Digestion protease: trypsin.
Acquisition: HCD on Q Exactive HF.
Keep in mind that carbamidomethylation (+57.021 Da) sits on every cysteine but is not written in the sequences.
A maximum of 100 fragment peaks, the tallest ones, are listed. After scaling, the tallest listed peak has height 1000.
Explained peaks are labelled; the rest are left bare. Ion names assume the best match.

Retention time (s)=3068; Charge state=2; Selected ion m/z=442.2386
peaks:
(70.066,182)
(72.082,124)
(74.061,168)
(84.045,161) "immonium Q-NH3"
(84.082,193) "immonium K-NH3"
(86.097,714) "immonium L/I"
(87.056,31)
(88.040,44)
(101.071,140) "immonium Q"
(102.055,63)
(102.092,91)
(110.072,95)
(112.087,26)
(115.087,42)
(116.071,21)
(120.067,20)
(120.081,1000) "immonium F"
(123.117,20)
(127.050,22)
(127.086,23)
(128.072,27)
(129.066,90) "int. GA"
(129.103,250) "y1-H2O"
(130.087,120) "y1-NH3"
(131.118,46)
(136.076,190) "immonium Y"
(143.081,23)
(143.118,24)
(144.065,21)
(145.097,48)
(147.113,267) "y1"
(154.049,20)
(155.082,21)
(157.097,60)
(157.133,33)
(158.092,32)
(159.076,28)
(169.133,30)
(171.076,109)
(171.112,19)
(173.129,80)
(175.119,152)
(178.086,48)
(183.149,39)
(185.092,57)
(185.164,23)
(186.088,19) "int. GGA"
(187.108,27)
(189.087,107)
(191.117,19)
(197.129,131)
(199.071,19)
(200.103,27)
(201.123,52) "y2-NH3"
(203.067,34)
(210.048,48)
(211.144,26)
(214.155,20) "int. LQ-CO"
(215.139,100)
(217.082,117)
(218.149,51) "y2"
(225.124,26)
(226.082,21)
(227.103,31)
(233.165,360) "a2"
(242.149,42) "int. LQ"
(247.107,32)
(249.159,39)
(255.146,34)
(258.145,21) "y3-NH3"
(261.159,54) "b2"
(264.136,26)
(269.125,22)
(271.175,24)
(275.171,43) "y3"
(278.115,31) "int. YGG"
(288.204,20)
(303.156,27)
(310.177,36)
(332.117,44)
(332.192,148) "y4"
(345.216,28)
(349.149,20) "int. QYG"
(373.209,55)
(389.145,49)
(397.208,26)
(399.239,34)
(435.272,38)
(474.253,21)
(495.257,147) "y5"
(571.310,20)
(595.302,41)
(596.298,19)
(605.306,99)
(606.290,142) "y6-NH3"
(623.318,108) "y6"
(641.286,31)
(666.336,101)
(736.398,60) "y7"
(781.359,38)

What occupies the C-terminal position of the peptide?
Lysine, symbol K.

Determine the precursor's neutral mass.
Result 882.463 Da; calc: (m/z − 1.00728) × 2.

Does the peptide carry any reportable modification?
No modifications to list.

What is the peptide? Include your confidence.
- FLQYGGAK (99%)

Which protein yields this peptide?
VWFA domain-containing protein (CELE_H43E16.1, Q9N5K0, Caenorhabditis elegans), residues 1079 to 1086.

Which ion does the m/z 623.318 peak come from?
The ion at m/z 623.318 is y6, corresponding to the last 6 residues (QYGGAK), charge 1+.